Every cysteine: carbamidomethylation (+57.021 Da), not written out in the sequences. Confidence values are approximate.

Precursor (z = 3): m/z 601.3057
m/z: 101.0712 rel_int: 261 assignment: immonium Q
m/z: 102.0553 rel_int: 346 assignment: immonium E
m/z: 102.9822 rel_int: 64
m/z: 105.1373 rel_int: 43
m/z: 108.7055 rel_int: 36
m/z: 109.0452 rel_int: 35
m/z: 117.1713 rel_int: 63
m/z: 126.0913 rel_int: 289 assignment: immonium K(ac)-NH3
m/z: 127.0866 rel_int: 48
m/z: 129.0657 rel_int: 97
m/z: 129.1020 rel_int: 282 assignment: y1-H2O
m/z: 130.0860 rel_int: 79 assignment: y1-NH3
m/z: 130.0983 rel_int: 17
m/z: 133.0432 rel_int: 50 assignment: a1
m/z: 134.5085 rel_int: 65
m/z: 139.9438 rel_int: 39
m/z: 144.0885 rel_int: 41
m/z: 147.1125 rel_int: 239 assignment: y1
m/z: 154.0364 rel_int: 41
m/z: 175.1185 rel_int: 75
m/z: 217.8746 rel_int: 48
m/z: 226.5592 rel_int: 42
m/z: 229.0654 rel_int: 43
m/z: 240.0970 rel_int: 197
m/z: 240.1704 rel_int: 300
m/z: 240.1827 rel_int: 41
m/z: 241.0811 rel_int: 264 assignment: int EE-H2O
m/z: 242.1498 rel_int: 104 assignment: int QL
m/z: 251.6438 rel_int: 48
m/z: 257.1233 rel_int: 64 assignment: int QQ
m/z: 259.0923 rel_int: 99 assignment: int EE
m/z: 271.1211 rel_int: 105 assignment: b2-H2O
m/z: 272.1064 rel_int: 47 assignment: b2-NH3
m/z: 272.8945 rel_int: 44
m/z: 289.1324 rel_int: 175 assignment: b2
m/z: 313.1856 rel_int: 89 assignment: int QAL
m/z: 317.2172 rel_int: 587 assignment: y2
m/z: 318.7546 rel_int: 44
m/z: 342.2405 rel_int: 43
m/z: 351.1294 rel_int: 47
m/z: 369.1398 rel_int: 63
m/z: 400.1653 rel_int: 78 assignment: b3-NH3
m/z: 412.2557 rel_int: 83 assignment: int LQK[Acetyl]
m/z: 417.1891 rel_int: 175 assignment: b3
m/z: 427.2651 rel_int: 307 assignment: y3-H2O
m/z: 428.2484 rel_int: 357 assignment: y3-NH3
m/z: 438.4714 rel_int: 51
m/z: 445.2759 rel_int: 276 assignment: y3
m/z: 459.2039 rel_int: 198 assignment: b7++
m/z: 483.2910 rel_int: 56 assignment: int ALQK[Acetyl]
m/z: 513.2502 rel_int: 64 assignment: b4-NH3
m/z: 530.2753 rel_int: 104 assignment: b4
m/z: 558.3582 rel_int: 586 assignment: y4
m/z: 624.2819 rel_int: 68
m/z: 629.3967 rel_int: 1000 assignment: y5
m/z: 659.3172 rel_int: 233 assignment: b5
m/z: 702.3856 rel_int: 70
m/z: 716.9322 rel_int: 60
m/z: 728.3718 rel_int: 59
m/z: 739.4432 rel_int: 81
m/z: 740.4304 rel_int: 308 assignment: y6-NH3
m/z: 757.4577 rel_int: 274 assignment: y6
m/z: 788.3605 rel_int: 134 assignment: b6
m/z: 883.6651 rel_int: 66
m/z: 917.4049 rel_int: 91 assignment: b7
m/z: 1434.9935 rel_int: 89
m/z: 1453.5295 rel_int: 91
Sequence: CKQLEEEQQALQK[Acetyl]K
Estimated probability: 99%
Modified residues: acetylation on K13
Molecular formula: C75H128N22O27S
Intensity explained: 77%
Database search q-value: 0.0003
Taxon: Mus musculus
Measured neutral mass: 1800.895 Da
Order not shown by the fragments: C1-K2

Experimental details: Species sampled: Mus musculus. The study asks how reduced PABPN1 levels cause muscle wasting by comparing proteome and acetylome of mouse muscles expressing shRNA against PABPN1 with control muscles. Acetylated peptides were enriched with anti-acetyl-lysine beads and analysed alongside total proteomes. Experimental condition: genotype: PABPN1 knockdown (shRNA); extract: acetyl-lysine peptide enrichment. Peptides were produced with trypsin as the protease. What were the spectra measured on? Q Exactive.